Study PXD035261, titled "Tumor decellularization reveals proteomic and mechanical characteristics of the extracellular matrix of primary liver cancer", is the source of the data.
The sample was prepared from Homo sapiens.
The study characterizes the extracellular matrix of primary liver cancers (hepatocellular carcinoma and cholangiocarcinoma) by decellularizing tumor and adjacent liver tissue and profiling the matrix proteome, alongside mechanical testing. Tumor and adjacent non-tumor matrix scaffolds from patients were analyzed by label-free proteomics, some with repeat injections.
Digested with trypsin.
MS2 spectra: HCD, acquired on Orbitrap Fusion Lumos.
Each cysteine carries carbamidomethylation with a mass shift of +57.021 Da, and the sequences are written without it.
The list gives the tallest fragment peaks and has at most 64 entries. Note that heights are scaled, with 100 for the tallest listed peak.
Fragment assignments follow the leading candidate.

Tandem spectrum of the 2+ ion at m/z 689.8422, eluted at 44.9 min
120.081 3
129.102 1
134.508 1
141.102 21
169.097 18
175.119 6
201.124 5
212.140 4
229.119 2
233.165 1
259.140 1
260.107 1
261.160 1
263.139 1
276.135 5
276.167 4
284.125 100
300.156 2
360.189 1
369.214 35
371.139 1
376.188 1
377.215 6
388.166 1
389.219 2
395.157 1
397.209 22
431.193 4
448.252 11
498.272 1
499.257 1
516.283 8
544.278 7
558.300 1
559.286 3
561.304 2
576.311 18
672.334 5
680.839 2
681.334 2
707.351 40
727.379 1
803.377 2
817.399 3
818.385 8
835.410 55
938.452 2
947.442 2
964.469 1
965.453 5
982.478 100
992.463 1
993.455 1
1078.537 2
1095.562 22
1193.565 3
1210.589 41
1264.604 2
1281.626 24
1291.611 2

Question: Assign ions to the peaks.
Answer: 175.12: y1 | 276.17: y2 | 377.22: y3 | 448.25: y4 | 576.31: y5 | 707.35: y6 | 835.41: y7 | 982.48: y8 | 1095.56: y9 | 1210.59: y10 | 1281.63: y11 | 169.10: b2 | 284.13: b3 | 397.21: b4 | 544.28: b5 | 672.33: b6 | 803.38: b7 | 259.14: y2-NH3 | 360.19: y3-NH3 | 558.30: y5-H2O | 559.29: y5-NH3 | 817.40: y7-H2O | 818.39: y7-NH3 | 964.47: y8-H2O | 965.45: y8-NH3 | 1078.54: y9-NH3 | 1193.57: y10-NH3 | 1264.60: y11-NH3 | 141.10: a2 | 369.21: a4 | 516.28: a5 | 680.84: prec-H2O(2+) | 681.33: prec-NH3(2+) | 201.12: DI-CO internal | 229.12: DI internal | 233.17: IF-CO internal | 260.11: QM internal | 261.16: IF internal | 276.14: FQ internal | 300.16: ADI internal | 376.19: DIF internal | 388.17: QMQ internal | 389.22: IFQ internal | 120.08: imm F

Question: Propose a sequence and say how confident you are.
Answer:
- PADIFQMQATTR (0.99)